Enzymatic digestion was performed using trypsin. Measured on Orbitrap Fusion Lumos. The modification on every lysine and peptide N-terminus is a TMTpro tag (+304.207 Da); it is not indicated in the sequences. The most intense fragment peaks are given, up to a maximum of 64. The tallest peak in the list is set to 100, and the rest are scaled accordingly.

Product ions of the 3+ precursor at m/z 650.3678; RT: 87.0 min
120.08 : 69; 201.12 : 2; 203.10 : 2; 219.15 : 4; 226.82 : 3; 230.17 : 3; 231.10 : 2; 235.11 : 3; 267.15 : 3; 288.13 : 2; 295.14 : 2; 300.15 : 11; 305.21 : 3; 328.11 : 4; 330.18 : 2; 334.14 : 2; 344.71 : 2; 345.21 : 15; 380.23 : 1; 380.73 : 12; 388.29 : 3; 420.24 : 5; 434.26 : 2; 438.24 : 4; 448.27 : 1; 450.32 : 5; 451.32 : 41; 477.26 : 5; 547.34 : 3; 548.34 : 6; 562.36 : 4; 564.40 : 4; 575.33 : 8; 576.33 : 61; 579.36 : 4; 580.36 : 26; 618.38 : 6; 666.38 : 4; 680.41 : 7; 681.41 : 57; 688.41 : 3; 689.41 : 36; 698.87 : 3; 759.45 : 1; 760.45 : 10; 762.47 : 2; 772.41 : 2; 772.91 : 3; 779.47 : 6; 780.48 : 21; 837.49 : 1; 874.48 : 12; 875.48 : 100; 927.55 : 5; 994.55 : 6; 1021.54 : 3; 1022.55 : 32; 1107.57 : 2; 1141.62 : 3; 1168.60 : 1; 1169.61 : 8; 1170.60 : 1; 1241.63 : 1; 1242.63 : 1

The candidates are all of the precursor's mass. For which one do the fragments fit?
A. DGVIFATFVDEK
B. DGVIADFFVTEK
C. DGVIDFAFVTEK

B, that is, DGVIADFFVTEK. Number of matched b and y ions: 6 for A, 13 for B and 11 for C.

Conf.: secure
Peak identities: y(1) 451.32 | y(2) 580.36 | y(3) 681.41 | y(4) 780.48 | y(5) 927.55 | b(1) 420.24 | b(2) 477.26 | b(3) 576.33 | b(4) 689.41 | b(5) 760.45 | b(6) 875.48 | b(7) 1022.55 | b(8) 1169.61 | y(2)-H2O 562.36 | y(4)-H2O 762.47 | a(3) 548.34 | a(7) 994.55 | a(8) 1141.62 | int. VT 201.12 | int. TE-CO 203.10 | int. TE 231.10 | int. FF-CO 267.15 | int. FF 295.14 | int. IAD 300.15 | int. ADF 334.14 | imm. F 120.08 | cleaved tag 305.21